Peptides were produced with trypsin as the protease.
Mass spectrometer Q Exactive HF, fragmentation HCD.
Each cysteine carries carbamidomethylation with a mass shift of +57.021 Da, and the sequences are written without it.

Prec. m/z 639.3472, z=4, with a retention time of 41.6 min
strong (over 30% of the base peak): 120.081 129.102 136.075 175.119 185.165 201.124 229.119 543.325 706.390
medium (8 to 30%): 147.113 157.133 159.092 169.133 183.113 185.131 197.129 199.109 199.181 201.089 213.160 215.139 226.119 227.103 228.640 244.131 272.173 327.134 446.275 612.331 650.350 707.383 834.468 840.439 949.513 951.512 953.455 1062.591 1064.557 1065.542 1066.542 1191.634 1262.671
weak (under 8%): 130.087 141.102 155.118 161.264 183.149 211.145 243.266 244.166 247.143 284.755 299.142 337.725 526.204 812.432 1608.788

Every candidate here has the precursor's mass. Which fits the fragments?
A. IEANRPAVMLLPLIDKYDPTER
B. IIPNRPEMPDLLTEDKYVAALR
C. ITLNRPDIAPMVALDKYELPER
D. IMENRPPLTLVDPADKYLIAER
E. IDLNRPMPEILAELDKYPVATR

(E)
Count of matched b and y ions: 1 for A, 3 for B, 2 for C, 2 for D and 11 for E.

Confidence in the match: 99%
Peak assignments: 175.119: y_1 | 446.275: y_4 | 543.325: y_5 | 706.390: y_6 | 949.513: y_8 | 1062.591: y_9 | 1191.634: y_10 | 1262.671: y_11 | 229.119: b_2 | 840.439: b_7 | 1066.542: b_9 | 201.124: a_2 | 136.075: imm(Y)